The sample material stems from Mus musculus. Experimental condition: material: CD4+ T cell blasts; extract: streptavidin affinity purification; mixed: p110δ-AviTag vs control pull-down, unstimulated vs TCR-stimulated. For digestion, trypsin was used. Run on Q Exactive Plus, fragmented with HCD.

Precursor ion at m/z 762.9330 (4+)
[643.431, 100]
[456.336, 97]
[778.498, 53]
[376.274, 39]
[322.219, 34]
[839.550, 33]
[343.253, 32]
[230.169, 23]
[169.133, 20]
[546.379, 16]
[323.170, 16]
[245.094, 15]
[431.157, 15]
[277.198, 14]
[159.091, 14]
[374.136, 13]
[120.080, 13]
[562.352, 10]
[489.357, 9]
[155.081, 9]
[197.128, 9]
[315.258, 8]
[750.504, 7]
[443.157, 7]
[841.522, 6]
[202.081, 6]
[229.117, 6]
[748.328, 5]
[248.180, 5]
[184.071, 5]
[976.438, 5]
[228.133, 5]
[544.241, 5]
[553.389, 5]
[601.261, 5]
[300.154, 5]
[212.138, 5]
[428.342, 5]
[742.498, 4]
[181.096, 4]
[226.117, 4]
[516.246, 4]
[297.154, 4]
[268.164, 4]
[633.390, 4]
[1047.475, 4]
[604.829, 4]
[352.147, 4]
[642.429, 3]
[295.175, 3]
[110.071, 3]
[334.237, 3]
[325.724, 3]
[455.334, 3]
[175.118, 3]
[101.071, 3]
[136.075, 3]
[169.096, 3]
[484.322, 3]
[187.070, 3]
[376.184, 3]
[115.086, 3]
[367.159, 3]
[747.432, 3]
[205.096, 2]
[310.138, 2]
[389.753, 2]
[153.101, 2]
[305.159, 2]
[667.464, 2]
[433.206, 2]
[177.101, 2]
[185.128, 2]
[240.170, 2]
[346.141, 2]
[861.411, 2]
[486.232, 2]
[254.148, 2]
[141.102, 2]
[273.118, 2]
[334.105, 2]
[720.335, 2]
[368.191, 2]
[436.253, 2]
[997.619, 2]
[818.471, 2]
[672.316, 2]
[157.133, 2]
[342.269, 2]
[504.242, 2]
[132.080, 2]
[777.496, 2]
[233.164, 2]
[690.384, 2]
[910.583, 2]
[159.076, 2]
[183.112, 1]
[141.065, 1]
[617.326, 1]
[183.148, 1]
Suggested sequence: [TMT6plex]-IIPPQPM[Oxidation]EGLGFLDALNSAPVPGIK[TMT6plex]
Assignment confidence: 99%
Mods: a TMT 6/10/11-plex tag on the N-terminus, oxidation on M7 and a TMT 6/10/11-plex tag on K25
Monoisotopic mass: 3047.7135 Da
Precursor mass error: -3.5 ppm
Matched intensity: 79%
Marked peaks:
376.274 y1
489.357 y2
546.379 y3
643.431 y4
322.219 y4++
742.498 y5
839.550 y6
910.583 y7
997.619 y8
343.253 b1
456.336 b2
553.389 b3
778.498 b5
315.258 a1
428.342 a2
750.504 a5
141.065 int SA-H2O
141.102 int AP-CO
155.081 int PG
157.133 int AL-CO
159.076 int SA
169.096 int AP
169.133 int PV-CO
177.101 int GF-CO
184.071 int NS-H2O
185.128 int AL
187.070 int EG
197.128 int PV
202.081 int NS
205.096 int GF
226.117 int PQ
228.133 int LN
229.117 int LD
245.094 int PM[Oxidation]
254.148 int VPG
268.164 int APV
273.118 int NSA
300.154 int EGL
323.170 int PPQ
334.105 int M[Oxidation]EG
374.136 int PM[Oxidation]E
376.184 int FLD
431.157 int PM[Oxidation]EG
433.206 int GFLD
436.253 int IPPQ
544.241 int PM[Oxidation]EGL
601.261 int PM[Oxidation]EGLG
101.071 imm Q
120.080 imm F
230.169 intact tag